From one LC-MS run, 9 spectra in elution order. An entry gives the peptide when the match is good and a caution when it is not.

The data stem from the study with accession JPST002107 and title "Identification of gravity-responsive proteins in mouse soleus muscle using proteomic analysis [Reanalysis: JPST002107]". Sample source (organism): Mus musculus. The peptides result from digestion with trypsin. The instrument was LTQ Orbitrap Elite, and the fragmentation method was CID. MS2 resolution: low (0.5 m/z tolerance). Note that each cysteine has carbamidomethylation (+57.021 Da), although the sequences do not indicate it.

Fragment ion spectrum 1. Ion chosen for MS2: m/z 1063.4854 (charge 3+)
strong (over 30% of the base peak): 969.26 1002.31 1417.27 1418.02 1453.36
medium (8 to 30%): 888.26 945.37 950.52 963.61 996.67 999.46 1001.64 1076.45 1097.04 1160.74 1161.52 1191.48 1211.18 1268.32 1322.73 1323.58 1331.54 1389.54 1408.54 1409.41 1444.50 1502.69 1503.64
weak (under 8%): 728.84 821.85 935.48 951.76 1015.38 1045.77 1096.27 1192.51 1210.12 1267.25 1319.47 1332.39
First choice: AIVAGDQN[Deamidated]VEYKGTVWHKDCFTCSNCK
Probability: 0.60
Runners-up: AIVAGDQ[Deamidated]NVEYKGTVWHKDCFTCSNCK (0.30)
Too few site-determining ions to place the modification firmly.
Marked peaks (first sequence):
* 728.84 = y11++
* 821.85 = y12++
* 888.26 = y21+++
* 935.48 = b17++
* 950.52 = y15++
* 969.26 = y24+++
* 999.46 = b18++
* 1002.31 = y25+++
* 1076.45 = y8
* 1096.27 = y17++
* 1160.74 = y18++
* 1161.52 = b11
* 1191.48 = y9
* 1192.51 = y9 iso1
* 1210.12 = y19++
* 1319.47 = y10
* 1322.73 = y21-H2O++
* 1331.54 = y21++
* 1389.54 = y22++
* 1418.02 = y23++
* 1453.36 = y24++
* 1502.69 = y25++

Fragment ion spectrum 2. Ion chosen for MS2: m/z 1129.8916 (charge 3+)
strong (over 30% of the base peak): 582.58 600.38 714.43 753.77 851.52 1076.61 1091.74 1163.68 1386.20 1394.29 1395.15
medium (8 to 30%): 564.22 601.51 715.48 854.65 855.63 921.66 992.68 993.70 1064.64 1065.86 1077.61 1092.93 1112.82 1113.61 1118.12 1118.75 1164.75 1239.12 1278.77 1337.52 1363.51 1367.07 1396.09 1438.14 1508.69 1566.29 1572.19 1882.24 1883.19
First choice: RLLGPQNAAAVFQAQNSDVQDSPQHNPEQAR picked at isotope +1
Probability: 0.75
Runners-up: RLLGPQNAAAVFQAQNSDVQ[Deamidated]DSPQHNPEQAR (0.05)
Marked peaks (first sequence):
* 582.58 = y10++
* 600.38 = y5
* 601.51 = y5 iso1
* 714.43 = y6
* 715.48 = y6 iso1
* 753.77 = y13++
* 851.52 = y7
* 854.65 = y15++
* 921.66 = b9
* 992.68 = b10
* 1076.61 = y9
* 1077.61 = y9 iso1
* 1091.74 = b11
* 1092.93 = b11 iso1
* 1112.82 = b21++
* 1163.68 = y10
* 1164.75 = y10 iso1
* 1278.77 = y11
* 1337.52 = b25++
* 1394.29 = b26++

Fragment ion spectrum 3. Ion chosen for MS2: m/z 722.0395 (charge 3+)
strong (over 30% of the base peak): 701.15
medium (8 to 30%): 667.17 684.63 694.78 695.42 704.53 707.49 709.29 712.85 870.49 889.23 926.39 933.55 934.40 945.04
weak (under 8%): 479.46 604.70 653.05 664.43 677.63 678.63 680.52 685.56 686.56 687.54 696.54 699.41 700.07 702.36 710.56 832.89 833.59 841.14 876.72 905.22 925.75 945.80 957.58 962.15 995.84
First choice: no confident match

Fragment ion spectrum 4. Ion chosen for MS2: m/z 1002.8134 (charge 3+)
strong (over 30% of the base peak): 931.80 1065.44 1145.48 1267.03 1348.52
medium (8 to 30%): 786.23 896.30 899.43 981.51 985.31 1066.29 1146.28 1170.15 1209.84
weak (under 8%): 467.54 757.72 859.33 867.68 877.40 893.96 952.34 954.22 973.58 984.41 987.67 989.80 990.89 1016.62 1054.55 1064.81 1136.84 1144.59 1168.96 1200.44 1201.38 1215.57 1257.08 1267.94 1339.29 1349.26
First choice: YFYDQCPAVAGYGPIEQLPDYN[Deamidated]RIR
Probability: 0.70
Runners-up: YFYDQCPAVAGYGPIEQ[Deamidated]LPDYNRIR (0.25)
Too few site-determining ions to place the modification firmly.
Marked peaks (first sequence):
* 786.23 = y13++ or b14-H2O++
* 877.40 = b6
* 896.30 = y15++
* 899.43 = y23+++
* 931.80 = y16++
* 981.51 = y17++
* 1065.44 = y19++
* 1144.59 = b9
* 1145.48 = y20++
* 1209.84 = y21++
* 1267.03 = y22++
* 1348.52 = y23++

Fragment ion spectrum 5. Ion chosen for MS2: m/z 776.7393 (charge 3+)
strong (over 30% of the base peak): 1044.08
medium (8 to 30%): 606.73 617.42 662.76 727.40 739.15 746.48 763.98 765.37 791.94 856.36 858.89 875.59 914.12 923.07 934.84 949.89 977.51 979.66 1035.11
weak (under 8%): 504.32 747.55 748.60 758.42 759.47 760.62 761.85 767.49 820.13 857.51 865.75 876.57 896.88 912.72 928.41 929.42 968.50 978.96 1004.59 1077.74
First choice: IKELQ[Deamidated]ARIEELEEEIEAER
Probability: 0.70
Marked peaks:
* 504.32 = y4
* 606.73 = b10++
* 617.42 = y5
* 727.40 = b12++
* 739.15 = y18+++
* 746.48 = y6
* 747.55 = y6 iso1
* 791.94 = b13++
* 856.36 = b14++
* 858.89 = y14++
* 875.59 = y7
* 876.57 = y7 iso1
* 914.12 = y15-H2O++
* 923.07 = y15++
* 977.51 = b16++
* 979.66 = y16++
* 1004.59 = y8
* 1035.11 = y17-H2O++
* 1044.08 = y17++
* 1077.74 = b18++

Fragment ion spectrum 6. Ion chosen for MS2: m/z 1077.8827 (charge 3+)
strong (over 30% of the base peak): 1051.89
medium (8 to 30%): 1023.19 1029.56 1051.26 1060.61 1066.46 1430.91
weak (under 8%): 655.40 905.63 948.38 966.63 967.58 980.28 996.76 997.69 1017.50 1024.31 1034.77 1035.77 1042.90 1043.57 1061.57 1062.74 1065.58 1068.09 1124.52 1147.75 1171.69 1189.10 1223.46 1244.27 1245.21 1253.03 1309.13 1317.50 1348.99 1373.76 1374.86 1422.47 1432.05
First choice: ENKNLQQEISDLTEQ[Deamidated]IAEGGKHIHELEK
Probability: 0.50
Runners-up: ENKNLQQEISDLTEQIAEGGKHIHELEK picked at isotope +1 (0.20)
Marked peaks (first sequence):
* 655.40 = y5
* 1023.19 = b27-H2O+++
* 1029.56 = b27+++ or y27-NH3+++
* 1068.09 = y19++
* 1124.52 = y20++
* 1147.75 = y10
* 1189.10 = y21++
* 1253.03 = y22++
* 1373.76 = y24++
* 1430.91 = y25++

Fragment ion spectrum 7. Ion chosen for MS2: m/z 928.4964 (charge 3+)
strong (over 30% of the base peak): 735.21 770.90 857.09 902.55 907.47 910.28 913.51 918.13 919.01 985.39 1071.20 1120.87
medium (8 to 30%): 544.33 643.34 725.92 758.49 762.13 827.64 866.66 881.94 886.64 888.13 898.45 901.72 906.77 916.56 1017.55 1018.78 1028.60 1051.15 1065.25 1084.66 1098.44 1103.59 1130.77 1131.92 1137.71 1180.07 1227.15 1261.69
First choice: TLQILREN[Deamidated]LEEEAIIMKDVPNWK
Probability: 0.45
Runners-up: TLQ[Deamidated]ILRENLEEEAIIMKDVPNWK (0.30)
Too few site-determining ions to place the modification firmly.
Marked peaks (first sequence):
* 544.33 = y4
* 643.34 = y5
* 735.21 = b12++
* 758.49 = y6
* 762.13 = b13-H2O++
* 770.90 = b13++
* 827.64 = b14++
* 886.64 = y7
* 1017.55 = y8
* 1071.20 = b18++
* 1120.87 = b19++
* 1130.77 = y9
* 1131.92 = y9 iso1

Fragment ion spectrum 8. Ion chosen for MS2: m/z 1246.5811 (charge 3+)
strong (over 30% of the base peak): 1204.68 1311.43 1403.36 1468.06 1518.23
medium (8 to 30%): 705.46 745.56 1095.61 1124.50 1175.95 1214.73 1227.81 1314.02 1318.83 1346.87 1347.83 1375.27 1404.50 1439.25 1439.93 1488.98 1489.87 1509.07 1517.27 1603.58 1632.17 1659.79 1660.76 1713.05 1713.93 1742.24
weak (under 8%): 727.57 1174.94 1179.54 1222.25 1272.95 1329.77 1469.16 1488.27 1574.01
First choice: no peptide assigned

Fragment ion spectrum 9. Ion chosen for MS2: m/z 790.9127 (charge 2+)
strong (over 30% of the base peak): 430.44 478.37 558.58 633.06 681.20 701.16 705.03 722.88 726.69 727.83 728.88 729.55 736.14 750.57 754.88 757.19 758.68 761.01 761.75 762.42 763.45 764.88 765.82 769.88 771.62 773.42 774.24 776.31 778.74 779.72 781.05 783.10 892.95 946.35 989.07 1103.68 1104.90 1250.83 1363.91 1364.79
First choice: [Carbamyl]-FTSVTDSLEQVLAK
Probability: 0.40
Marked peaks:
* 430.44 = y4
* 478.37 = b4
* 558.58 = y5
* 1103.68 = y10
* 1250.83 = b11
* 1363.91 = b12
* 1364.79 = b12 iso1